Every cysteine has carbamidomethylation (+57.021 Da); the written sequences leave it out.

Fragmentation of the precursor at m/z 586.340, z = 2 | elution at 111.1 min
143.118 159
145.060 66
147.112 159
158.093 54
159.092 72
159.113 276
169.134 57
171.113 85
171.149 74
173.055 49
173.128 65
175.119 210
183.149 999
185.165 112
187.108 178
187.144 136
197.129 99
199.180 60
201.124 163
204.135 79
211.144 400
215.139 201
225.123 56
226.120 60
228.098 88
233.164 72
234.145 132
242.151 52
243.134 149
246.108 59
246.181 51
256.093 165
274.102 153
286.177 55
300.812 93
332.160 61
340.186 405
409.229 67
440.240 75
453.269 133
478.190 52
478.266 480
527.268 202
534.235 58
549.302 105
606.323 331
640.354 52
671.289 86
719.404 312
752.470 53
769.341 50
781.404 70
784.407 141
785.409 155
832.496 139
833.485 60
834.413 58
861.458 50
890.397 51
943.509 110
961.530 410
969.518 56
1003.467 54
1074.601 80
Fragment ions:
m/z 147.112: y1
m/z 234.145: y2
m/z 478.266: y4
m/z 549.302: y5
m/z 606.323: y6
m/z 719.404: y7
m/z 832.496: y8
m/z 961.530: y9
m/z 211.144: b2
m/z 340.186: b3
m/z 453.269: b4
m/z 183.149: a2
m/z 143.118: int IG-CO
m/z 171.113: int IG
m/z 215.139: int IE-CO
m/z 225.123: int IE-H2O
m/z 242.151: int IGA
m/z 243.134: int IE
m/z 332.160: int PFS
Candidate: PIEIIGAPFSK - near certain, 99%
Modifications: none | Elemental formula: C56H90N12O15 | Cleavages seen: 8 of 10 | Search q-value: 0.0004 | Protein match: Arginase-1 (Arg1, P07824) | Location: 7-17 | Taxon: Rattus norvegicus | Observed mass: 1170.665 Da

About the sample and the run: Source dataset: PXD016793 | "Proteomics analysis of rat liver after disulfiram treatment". The sample analysed here came from Rattus norvegicus. Proteins were proteolysed with trypsin. Setup: Q Exactive, HCD.